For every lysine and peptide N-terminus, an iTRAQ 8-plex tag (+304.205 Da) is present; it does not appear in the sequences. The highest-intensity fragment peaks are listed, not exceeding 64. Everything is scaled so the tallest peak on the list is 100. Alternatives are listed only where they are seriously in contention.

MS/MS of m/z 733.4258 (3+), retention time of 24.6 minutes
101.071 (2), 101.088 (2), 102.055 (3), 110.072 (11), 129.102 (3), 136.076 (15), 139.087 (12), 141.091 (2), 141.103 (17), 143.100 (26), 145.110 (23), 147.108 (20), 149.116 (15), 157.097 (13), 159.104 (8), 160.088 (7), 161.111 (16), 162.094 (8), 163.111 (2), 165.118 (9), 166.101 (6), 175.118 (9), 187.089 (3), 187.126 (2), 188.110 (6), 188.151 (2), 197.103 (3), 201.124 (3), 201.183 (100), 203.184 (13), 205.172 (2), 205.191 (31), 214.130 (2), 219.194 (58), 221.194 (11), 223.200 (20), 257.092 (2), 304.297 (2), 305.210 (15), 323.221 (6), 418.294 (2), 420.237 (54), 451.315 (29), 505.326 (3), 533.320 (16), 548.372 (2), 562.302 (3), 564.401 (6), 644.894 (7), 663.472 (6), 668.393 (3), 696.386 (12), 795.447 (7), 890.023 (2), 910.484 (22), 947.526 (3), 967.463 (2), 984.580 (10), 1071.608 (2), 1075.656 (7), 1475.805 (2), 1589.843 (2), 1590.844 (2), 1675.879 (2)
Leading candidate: DLYVDGRPSVEVLK [secure]
Elemental formula: C85[13C]14H164N24[15N]2O29; Calculated monoisotopic mass: 2197.2568 Da; Mass error: -0.6 ppm; Intensity explained: 29%; Measured neutral mass: 2197.256 Da; Order taken from the database: G6-R7, P8-E11
Peak labels:
101.071 2 ?
101.088 2 ?
102.055 3 imm E
110.072 11 ?
129.102 3 ?
136.076 15 imm Y
139.087 12 ?
141.091 2 ?
141.103 17 ?
143.100 26 ?
145.110 23 ?
147.108 20 ?
149.116 15 ?
157.097 13 ?
159.104 8 ?
160.088 7 ?
161.111 16 ?
162.094 8 ?
163.111 2 ?
165.118 9 ?
166.101 6 ?
175.118 9 ?
187.089 3 ?
187.126 2 ?
188.110 6 ?
188.151 2 ?
197.103 3 ?
201.124 3 ?
201.183 100 ?
203.184 13 ?
205.172 2 ?
205.191 31 ?
214.130 2 ?
219.194 58 ?
221.194 11 ?
223.200 20 ?
257.092 2 ?
304.297 2 ?
305.210 15 intact tag
323.221 6 ?
418.294 2 ?
420.237 54 b1
451.315 29 y1
505.326 3 a2
533.320 16 b2
548.372 2 ?
562.302 3 b7(2+)
564.401 6 y2
644.894 7 y9(2+)
663.472 6 y3
668.393 3 a3
696.386 12 b3
795.447 7 b4
890.023 2 y13(2+)
910.484 22 b5
947.526 3 ?
967.463 2 ?
984.580 10 ?
1071.608 2 ?
1075.656 7 y7
1475.805 2 ?
1589.843 2 ?
1590.844 2 ?
1675.879 2 ?

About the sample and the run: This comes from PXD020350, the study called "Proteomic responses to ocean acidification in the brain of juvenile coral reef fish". The sample comes from Acanthochromis polyacanthus. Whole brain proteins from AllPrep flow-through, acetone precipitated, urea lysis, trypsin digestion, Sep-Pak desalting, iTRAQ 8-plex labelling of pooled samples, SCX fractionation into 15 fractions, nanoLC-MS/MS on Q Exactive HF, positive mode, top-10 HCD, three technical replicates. Recorded for this sample: material: whole brain; time: juvenile, 5 weeks old; extract: protein, tryptic peptides, SCX fractionated; mixed channels: control and elevated CO2 (short-term, long-term, inter-generational) for sensitive and tolerant parental phenotypes. For digestion, trypsin was used. Instrument = Q Exactive HF.